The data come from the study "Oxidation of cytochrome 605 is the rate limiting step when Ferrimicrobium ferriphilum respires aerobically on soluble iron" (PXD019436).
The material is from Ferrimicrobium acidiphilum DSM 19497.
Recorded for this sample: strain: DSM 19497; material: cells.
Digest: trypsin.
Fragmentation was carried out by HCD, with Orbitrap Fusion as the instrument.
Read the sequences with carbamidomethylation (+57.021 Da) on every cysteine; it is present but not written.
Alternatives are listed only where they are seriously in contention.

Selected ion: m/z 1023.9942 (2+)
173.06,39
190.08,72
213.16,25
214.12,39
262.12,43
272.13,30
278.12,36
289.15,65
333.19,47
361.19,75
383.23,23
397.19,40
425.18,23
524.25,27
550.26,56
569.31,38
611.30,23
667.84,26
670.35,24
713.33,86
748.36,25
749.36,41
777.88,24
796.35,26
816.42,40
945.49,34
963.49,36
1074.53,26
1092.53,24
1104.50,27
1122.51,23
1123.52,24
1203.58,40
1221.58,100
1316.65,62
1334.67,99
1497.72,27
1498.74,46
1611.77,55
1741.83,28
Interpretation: LVTSWTQFEELYGGFVNG
ID confidence: 99%
Lower-ranked matches: none
Chemical formula: C96H135N21O29; Monoisotopic mass: 2045.9735 Da; Precursor error: +0.2 ppm; Share of listed intensity explained: 78%; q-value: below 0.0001; Protein: Phage tail sheath protein (FEAC_28460, A0A0D8FR14); Location: 53-70; Species: Ferrimicrobium acidiphilum; Specificity: one end was not made by the enzyme; Order not fixed by the main ion series: L1-V2, T3-Q7, N17-G18
Interpreted peaks:
  173.06 y2-NH3
  190.08 y2
  213.16 b2
  214.12 int. VN
  262.12 int. GGF
  272.13 y3-NH3
  278.12 int. YGG
  289.15 y3
  361.19 int. FVN
  383.23 b4-H2O
  425.18 int. YGGF
  550.26 y6
  569.31 b5-H2O
  670.35 b6-H2O
  713.33 y7
  816.42 b7
  945.49 b8-H2O
  963.49 b8
  1074.53 b9-H2O
  1092.53 b9
  1203.58 b10-H2O
  1221.58 b10
  1316.65 b11-H2O
  1334.67 b11
  1497.72 b12
  1498.74 b12 13C
  1611.77 b14
  1741.83 b15-NH3